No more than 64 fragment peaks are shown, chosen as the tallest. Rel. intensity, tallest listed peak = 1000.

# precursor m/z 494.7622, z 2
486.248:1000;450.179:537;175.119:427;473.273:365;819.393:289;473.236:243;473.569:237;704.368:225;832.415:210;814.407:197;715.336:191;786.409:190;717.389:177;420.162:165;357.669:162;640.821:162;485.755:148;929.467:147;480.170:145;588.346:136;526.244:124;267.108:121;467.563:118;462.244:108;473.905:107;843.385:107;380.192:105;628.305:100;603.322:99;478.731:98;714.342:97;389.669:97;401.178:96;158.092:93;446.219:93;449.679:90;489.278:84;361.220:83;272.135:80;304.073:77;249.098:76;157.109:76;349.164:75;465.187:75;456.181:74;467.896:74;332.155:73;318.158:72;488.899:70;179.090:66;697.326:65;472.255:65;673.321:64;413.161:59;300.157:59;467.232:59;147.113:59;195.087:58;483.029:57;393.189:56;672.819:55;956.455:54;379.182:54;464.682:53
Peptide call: RDEVQSVR (0.99)
Formula: C39H69N15O15
Bond coverage: 7 of 7
From protein: ATP-dependent RNA helicase DHX33 (Dhx33, Q80VY9)
Marked peaks:
ion	m/z
parent-NH3(2+)	486.248
y1	175.119
y7	832.415
b7	814.407
b6	715.336
a7	786.409
y6	717.389
parent-H2O(2+)	485.755
y5	588.346
b5	628.305
b3	401.178
y1-NH3	158.092
y4	489.278
y3	361.220
b2	272.135
y1-H2O	157.109
b6-H2O(2+)	349.164
b6-H2O	697.326
y4-NH3	472.255

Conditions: Species sampled: Mus musculus. Anti-FLAG M2 co-immunoprecipitation from nuclear extracts of Tbl1x-3xFlag trophoblast stem cells; on-bead trypsin/LysC digestion; nano RSLC coupled to Orbitrap Fusion Lumos or Q Exactive HF. The proteins were cleaved with trypsin. Dissociation method: HCD.